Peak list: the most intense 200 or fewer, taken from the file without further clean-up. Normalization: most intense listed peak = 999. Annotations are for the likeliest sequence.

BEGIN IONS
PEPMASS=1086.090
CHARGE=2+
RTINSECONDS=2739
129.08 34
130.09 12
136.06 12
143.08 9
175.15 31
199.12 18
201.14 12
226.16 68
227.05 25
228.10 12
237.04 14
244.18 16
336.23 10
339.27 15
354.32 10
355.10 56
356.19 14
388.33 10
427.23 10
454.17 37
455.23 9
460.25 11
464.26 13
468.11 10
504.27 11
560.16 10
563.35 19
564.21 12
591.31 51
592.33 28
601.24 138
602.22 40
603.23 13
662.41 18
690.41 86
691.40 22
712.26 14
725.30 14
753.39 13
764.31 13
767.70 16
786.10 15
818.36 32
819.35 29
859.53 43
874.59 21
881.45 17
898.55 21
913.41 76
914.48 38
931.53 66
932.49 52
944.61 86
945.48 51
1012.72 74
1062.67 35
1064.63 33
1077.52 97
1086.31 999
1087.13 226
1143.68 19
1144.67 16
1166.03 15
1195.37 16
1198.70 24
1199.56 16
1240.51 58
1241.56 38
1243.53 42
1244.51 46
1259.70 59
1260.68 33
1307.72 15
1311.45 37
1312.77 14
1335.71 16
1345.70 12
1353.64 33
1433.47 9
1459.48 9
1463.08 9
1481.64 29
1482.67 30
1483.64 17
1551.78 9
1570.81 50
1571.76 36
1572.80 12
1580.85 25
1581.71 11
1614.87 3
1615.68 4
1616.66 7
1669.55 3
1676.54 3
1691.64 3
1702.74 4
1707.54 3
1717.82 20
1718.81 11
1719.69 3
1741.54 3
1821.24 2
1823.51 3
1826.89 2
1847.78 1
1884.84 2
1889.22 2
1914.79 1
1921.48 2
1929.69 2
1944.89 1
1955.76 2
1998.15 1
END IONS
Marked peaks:
m/z 504.27: y4
m/z 601.24: y5
m/z 913.41: y8
m/z 1240.51: y11
m/z 1353.64: y12
m/z 1481.64: y13
m/z 1580.85: y14
m/z 1717.82: y15
m/z 859.53: y15(2+)
m/z 355.10: b3
m/z 454.17: b4
m/z 591.31: b5
m/z 690.41: b6
m/z 818.36: b7
m/z 931.53: b8
m/z 1143.68: b10
m/z 1345.70: b12
m/z 1570.81: b14
m/z 786.10: b14(2+)
m/z 898.55: b16(2+)
m/z 1012.72: b18(2+)
m/z 712.26: y6-NH3
m/z 199.12: a2
m/z 563.35: a5
m/z 662.41: a6
m/z 1077.52: parent-H2O(2+)
m/z 356.19: b3 iso1
m/z 455.23: b4 iso1
m/z 602.22: y5 iso1
m/z 691.40: b6 iso1
m/z 1144.67: b10 iso1
m/z 1482.67: y13 iso1
m/z 1571.76: b14 iso1
m/z 1581.71: y14 iso1
m/z 1718.81: y15 iso1
Assignment: IIQVHVKIPDDSPQPKLDE (high, 99%)
Molecular formula: C97H159N25O31 | Theoretical neutral mass: 2170.1634 Da | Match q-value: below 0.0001 | Measured neutral mass: 2170.165 Da | Order taken from the database: I1-Q3, P9-D10, P13-Q14, L17-D18

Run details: Protein digestion was performed with trypsin. Acquired on Orbitrap Fusion with HCD. Fragment tolerance: 0.5 m/z.